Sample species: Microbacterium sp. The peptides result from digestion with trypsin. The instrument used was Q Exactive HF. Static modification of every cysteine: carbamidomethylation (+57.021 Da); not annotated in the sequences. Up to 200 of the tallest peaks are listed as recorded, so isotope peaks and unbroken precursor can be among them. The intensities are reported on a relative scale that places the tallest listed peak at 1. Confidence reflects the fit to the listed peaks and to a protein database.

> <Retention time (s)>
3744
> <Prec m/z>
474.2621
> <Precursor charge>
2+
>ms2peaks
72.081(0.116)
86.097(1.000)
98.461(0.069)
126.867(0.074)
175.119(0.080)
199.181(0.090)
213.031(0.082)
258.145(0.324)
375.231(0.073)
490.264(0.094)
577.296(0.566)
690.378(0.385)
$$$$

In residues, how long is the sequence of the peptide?
9 amino acid residues.

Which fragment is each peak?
[(175.119, "y1"), (375.231, "y3"), (490.264, "y4"), (577.296, "y5"), (690.378, "y6"), (258.145, "b3"), (72.081, "Imm-V"), (86.097, "Imm-L/I")]

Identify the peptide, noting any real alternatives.
SGLLSDVTR (99%)

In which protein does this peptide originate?
GTP pyrophosphokinase (RSA3_12140, A0A147F5N3, Microbacterium testaceum), residues 685 to 693 (other genes whose proteins hold it: 5).

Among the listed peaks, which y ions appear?
y1, y3, y4, y5 and y6.

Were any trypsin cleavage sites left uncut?
None.

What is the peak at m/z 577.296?
m/z 577.296 is due to y5, that is, the last 5 residues (SDVTR), charge 1+.